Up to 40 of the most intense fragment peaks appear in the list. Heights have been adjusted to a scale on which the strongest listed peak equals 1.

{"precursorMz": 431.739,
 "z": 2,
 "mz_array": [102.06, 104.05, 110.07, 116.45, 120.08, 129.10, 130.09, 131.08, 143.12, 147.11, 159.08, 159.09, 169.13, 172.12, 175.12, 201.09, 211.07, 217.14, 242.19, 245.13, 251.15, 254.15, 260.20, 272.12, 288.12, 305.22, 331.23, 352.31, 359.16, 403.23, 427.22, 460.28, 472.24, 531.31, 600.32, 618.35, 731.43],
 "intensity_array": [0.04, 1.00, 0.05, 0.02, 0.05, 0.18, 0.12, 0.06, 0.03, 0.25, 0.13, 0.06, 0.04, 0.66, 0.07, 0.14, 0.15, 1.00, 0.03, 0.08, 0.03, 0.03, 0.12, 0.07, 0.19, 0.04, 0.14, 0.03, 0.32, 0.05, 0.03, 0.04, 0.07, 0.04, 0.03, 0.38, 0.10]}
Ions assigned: 147.11 = y1 +K, 260.20 = y2 +L, 331.23 = y3 +A, 460.28 = y4 +E, 531.31 = y5 +A, 618.35 = y6 +S, 731.43 = y7 +L, 245.13 = b2 +ML, 129.10 = y1-H2O, 130.09 = y1-NH3, 242.19 = y2-H2O, 217.14 = a2, 131.08 = SA-CO internal, 159.08 = SA internal, 201.09 = AE internal, 272.12 = AEA internal, 288.12 = SAE internal, 359.16 = SAEA internal, 102.06 = Imm-E, 104.05 = Imm-M
Best hit: MLSAEALK (prob. 99%)
Modified residues: none
Elemental formula: C37H67N9O12S
Calculated monoisotopic mass: 861.4630 Da
Matched intensity: 75%
Bonds covered: 7 of 7
Organism: Cupriavidus necator
Order not shown by the fragments: none

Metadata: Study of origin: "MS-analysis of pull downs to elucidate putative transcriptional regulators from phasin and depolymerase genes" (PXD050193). The sample was obtained from Cupriavidus necator H16. Digest: trypsin. Acquisition instrument: Q Exactive HF. Fragment peaks have been charge-reduced to 1+ wherever their charge could be determined.